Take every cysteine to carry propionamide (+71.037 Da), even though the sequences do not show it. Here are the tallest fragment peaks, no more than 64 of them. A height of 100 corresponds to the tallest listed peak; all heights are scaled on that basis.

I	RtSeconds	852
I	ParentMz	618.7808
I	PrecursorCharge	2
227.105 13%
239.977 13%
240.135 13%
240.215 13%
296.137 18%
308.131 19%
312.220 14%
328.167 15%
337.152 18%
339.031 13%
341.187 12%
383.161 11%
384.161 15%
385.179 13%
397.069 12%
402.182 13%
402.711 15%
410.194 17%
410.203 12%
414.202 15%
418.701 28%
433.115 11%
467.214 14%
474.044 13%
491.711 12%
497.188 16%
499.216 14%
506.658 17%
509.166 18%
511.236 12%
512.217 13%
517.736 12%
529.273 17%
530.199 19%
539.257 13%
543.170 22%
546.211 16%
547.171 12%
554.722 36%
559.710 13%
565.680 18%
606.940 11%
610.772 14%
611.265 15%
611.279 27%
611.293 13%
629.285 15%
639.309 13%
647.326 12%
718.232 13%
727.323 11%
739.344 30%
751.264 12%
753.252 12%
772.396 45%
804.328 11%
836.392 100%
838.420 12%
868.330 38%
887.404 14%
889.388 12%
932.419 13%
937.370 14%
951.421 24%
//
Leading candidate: EGVDPQTTSM(ox)R
Est. probability: 99%
Modifications: oxidation on M10 | Elemental formula: C48H81N15O21S | Calculated mass: 1235.5452 Da | Bonds covered: 5 of 10 | Source protein: Rab GDP dissociation inhibitor alpha (GDI1, P31150) | Organism: Homo sapiens | Stretches of unproven order: E1-V3, T8-R11
Assignments:
| m/z | ion |
|---|---|
| 836.392 | y7 |
| 772.396 | y7-CH4SO |
| 739.344 | y6 |
| 418.701 | y7²⁺ |
| 611.279 | y5 |
| 951.421 | y8 |
| 410.194 | y7-NH3²⁺ |
| 467.214 | y8-H2O²⁺ |
| 383.161 | b4-H2O |
| 727.323 | b7 |

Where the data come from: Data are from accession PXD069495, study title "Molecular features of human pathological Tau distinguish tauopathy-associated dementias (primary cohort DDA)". organism=Homo sapiens. Recorded for this sample: material: cerebral cortex; clinical group: Alzheimer disease; extract: sarkosyl-insoluble fraction. The protease used was trypsin. Acquired on timsTOF Pro.